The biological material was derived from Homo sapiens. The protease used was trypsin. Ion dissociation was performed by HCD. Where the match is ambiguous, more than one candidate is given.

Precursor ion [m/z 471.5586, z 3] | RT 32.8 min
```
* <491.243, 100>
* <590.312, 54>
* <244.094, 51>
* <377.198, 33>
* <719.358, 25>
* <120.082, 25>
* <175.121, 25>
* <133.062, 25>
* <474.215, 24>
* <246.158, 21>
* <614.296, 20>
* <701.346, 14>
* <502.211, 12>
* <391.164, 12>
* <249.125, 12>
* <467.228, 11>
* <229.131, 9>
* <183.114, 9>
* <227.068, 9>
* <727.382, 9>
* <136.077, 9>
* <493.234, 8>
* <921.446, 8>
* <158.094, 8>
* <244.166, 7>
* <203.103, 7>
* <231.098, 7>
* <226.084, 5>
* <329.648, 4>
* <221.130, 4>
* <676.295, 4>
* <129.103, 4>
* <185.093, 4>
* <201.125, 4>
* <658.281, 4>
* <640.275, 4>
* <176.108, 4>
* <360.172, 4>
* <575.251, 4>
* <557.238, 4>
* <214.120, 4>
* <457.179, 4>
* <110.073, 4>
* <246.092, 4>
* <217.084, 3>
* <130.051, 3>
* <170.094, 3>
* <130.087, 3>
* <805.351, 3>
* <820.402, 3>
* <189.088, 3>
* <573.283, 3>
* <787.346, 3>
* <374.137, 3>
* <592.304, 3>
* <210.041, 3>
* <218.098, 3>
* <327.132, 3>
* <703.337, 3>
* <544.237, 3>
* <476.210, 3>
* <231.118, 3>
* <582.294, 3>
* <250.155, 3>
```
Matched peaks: y1 175.121, y2 246.158, y3 377.198, y4 491.243, y5 590.312, y6 719.358, y7 820.402, y8 921.446, b2 244.094, b3 391.164, y1-NH3 158.094, y2-NH3 229.131, y3-NH3 360.172, y4-NH3 474.215, y5-NH3 573.283, y6-H2O 701.346, b2-H2O 226.084, b2-NH3 227.068, b3-NH3 374.137, b5-H2O 575.251, b6-H2O 676.295, b7-H2O 805.351, internal TT-H2O 185.093, internal TT 203.103, internal VN 214.120, internal NM-CO 218.098, internal FT-CO 221.130, internal TE 231.098, internal NM 246.092, internal FT 249.125, imm F 120.082
First choice: DQFTTTEVNMAR
How sure: 99%
PTMs: none
Formula: C58H93N17O22S
Backbone bonds with an ion: 10 of 11
From protein: Prefoldin subunit 3 (VBP1, P61758)
Position in protein: 167-178
Protein's organism: Homo sapiens
Observed mass: 1411.654 Da
Stretches of unproven order: D1-Q2